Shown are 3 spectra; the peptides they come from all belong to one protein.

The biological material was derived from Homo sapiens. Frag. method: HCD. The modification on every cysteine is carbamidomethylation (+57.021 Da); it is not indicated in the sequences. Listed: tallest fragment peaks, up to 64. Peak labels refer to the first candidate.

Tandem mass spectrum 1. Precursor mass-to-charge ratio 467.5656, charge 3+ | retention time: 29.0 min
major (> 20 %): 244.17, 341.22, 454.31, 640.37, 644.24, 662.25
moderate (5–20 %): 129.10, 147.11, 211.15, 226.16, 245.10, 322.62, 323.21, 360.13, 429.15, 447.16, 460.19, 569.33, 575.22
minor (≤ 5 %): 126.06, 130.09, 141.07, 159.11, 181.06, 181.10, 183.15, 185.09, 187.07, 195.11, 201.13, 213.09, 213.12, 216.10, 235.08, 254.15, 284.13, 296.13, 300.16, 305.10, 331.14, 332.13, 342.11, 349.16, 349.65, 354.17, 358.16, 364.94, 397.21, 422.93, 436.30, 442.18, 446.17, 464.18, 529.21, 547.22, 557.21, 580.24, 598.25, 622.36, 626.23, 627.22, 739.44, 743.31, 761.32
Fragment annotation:
y(1) +K	147.11
y(2) +P	244.17
y(3) +P	341.22
y(4) +L	454.31
y(5) +D	569.33
y(6) +A	640.37
y(7) +V	739.44
b(2) +DP	213.09
b(3) +M(ox)	360.13
b(4) +S	447.16
b(5) +Q	575.22
b(6) +S	662.25
b(7) +V	761.32
y(1)-18	129.10
y(1)-17	130.09
y(2)-18	226.16
y(3)-18	323.21
y(4)-18	436.30
y(6)-18	622.36
b(3)-64	296.13
b(3)-18	342.11
b(4)-18	429.15
b(5)-18	557.21
b(6)-64	598.25
b(6)-18	644.24
b(7)-18	743.31
a(2)	185.09
a(3)	332.13
a(5)	547.22
int(LP-28)	183.15
int(AD)	187.07
int(PP)	195.11
int(LP)	211.15
int(SQ)	216.10
int(M(ox)S)	235.08
int(PM(ox))	245.10
int(ADL)	300.16
int(ADLP)	397.21
int(PM(ox)SQ)	460.19
Peptide: DPM(ox)SQSVADLPPK [near certain, 99%]

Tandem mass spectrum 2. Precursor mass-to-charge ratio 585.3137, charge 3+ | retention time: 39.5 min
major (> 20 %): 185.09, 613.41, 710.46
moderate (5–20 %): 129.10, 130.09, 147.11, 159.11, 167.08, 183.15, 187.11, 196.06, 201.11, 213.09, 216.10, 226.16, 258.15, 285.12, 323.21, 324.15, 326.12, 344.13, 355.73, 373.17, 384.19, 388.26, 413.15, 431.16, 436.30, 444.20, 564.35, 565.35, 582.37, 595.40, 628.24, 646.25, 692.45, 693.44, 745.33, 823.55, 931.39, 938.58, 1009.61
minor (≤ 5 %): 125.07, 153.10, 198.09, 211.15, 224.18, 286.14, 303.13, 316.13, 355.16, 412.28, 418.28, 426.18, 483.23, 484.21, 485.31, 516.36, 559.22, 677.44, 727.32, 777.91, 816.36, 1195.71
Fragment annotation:
y(1) +K	147.11
y(3) +LQ	388.26
y(4) +K	516.36
y(5) +P	613.41
y(6) +P	710.46
y(6)^2+	355.73
y(7) +L	823.55
y(7)^2+	412.28
y(8) +D	938.58
y(9) +A	1009.61
y(11) +SV	1195.71
b(2) +DP	213.09
b(3) +M	344.13
b(4) +S	431.16
b(5) +Q	559.22
b(6) +S	646.25
b(7) +V	745.33
b(8) +A	816.36
b(9) +D	931.39
y(1)-18	129.10
y(1)-17	130.09
y(2)-17	258.15
b(3)-18	326.12
b(4)-18	413.15
b(6)-18	628.24
b(7)-18	727.32
a(2)	185.09
a(3)	316.13
int(SV-28)	159.11
int(LP-28)	183.15
int(SV)	187.11
int(SQ-18)	198.09
int(LP)	211.15
int(SQ)	216.10
int(PK)	226.16
int(SQS-18)	285.12
int(VAD)	286.14
int(SQS)	303.13
int(PPK)	323.21
int(SVAD)	373.17
int(LPPK)	436.30
int(PMSQ)	444.20
int(PPKLQ)	564.35
Peptide: DPMSQSVADLPPKLQK [near certain, 98%]

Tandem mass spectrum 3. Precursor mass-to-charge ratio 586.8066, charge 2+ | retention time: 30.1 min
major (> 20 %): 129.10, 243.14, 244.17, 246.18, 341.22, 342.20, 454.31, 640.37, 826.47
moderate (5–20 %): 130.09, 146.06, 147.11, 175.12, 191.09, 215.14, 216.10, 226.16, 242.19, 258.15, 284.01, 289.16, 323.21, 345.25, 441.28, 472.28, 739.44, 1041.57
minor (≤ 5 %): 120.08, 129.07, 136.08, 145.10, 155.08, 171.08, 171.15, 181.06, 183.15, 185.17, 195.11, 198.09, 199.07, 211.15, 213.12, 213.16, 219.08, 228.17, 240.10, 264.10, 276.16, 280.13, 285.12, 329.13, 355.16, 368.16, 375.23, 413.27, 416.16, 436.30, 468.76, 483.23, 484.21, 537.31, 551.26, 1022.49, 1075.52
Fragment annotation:
y(1) +K	147.11
y(2) +P	244.17
y(3) +P	341.22
y(4) +L	454.31
y(6) +AD	640.37
y(7) +V	739.44
y(8) +S	826.47
y(10) +SQ	1041.57
b(2) +MS	219.08
y(1)-18	129.10
y(1)-17	130.09
y(2)-18	226.16
y(3)-18	323.21
y(4)-18	436.30
y(9)-18^2+	468.76
b(3)-18	329.13
b(4)-18	416.16
a(2)	191.09
int(LP-28)	183.15
int(PP)	195.11
int(SQ-18)	198.09
int(LP)	211.15
int(SQ)	216.10
int(SVA)	258.15
Peptide: MSQSVADLPPK [near certain, 99%]

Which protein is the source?
G protein-activated inward rectifier potassium channel 1 (KCNJ3, P48549).

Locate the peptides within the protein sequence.
DPMSQSVADLPPK (461-473), DPMSQSVADLPPKLQK (461-476), MSQSVADLPPK (463-473).

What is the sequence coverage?
Covered: 16 of 501 residues = 3%.